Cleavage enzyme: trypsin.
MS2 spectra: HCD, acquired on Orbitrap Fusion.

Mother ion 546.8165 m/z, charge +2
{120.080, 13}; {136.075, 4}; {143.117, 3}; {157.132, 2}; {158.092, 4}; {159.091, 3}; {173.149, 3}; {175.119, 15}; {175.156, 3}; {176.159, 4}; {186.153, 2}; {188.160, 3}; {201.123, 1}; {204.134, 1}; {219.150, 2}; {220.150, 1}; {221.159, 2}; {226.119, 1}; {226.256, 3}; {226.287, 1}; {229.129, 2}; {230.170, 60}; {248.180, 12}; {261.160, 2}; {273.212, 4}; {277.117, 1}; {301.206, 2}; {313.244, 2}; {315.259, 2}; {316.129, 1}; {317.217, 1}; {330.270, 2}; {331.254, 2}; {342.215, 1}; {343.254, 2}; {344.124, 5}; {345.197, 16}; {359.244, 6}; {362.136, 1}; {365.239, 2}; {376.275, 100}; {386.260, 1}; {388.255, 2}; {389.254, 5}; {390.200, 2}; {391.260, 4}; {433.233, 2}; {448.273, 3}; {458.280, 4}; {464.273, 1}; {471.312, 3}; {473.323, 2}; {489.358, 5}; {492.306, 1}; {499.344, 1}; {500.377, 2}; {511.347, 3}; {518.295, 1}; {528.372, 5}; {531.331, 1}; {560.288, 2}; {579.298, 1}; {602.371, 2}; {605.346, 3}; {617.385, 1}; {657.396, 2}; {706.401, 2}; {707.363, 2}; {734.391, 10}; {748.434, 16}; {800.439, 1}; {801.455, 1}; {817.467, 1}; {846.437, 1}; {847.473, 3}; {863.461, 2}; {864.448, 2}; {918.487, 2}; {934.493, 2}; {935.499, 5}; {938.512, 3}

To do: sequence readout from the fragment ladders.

Charge 2+ and m/z 546.8165 put the neutral mass of the precursor at 1091.618 Da.

The y ions, taken from the C-terminus, build up from water plus a proton (19.018):
y1 175.119: +156.101 = R
y3 359.244: +184.125 = tentatively A + L/I, order unknown
y(n) 748.434: +389.190 = an open gap
From the final y ion to the whole peptide (MH+): 344.19 = possibly D, after taking off the terminal +229.16

b ladder, starting at 1.007 for a proton, read from the N-terminus:
b1 345.197: +344.190 = possibly D, after taking off the terminal +229.16
b2 458.280: +113.083 = L/I
b3 605.346: +147.066 = F
b4 734.391: +129.045 = E
b5 847.473: +113.082 = L/I
Delta mass, final b ion to full peptide (MH+ minus water): 227.14 = tentatively A + R, or L/I + N, or Q + V, order unknown

Given the precursor mass, the b ion at 847.473 and the y ion at 175.119 break bonds that are 71.04 apart: A

So far the sequence reads [344.190 Da]LFELAR, with masses in place of the unread parts. Any L could be I.

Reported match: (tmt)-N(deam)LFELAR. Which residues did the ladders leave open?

344.190 = (tmt)-N(deam) (calculated 344.190)
The peptide's calculated mass is 1091.618 Da.

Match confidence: high
Fragment ions: 175.119 [y1] | 359.244 [y3] | 748.434 [y6] | 345.197 [b1] | 458.280 [b2] | 605.346 [b3] | 734.391 [b4] | 847.473 [b5] | 158.092 [y1-NH3] | 229.129 [y2-NH3] | 342.215 [y3-NH3] | 706.401 [a4] | 390.200 [int(LFE)] | 120.080 [immonium F] | 230.170 [cleaved tag]